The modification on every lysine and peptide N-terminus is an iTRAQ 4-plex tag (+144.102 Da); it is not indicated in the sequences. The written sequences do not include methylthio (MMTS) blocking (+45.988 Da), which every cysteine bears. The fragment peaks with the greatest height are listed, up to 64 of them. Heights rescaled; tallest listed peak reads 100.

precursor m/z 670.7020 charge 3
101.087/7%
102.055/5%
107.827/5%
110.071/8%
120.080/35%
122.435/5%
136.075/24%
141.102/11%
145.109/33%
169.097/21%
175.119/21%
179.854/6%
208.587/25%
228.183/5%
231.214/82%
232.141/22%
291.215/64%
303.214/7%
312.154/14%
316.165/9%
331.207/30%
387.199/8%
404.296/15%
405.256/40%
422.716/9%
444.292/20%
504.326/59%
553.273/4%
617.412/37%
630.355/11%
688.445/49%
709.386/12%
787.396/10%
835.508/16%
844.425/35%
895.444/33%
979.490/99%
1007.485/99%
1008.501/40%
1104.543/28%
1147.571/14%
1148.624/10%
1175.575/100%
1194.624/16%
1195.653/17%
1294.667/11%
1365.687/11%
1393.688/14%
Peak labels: 291.215 [y1 +K], 405.256 [y2 +N], 504.326 [y3 +V], 617.412 [y4 +I], 688.445 [y5 +A], 835.508 [y6 +F], 787.396 [b5], 844.425 [b6 +G], 422.716 [b6++], 1007.485 [b7 +Y], 1104.543 [b8 +P], 1175.575 [b9 +A], 1393.688 [b11 +FA], 979.490 [a7], 1365.687 [a11], 141.102 [internal PA-CO], 169.097 [internal PA], 316.165 [internal PAF], 387.199 [internal PAFA], 102.055 [immonium E], 120.080 [immonium F], 136.075 [immonium Y], 145.109 [cleaved tag]
Proposed peptide: IRDEEGYPAFAIVNK
Reliability: tentative
Also possible: IRDEEGYPAFALVNK, tentative
The I/L forms fit the peaks equally well.

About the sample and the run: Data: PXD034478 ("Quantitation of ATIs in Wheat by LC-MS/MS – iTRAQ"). The study covers Triticum aestivum and Triticum turgidum subsp. durum. Sample details: material: wholemeal flour (grain); extract: total extractable protein (50% 1-propanol, Tris-HCl, DTT), tryptic peptides; itraq mix: control cultivar (114, 116) and ATI-silenced line (115, 117). Peptides were produced with trypsin as the protease. Spectrometer: Q Exactive HF.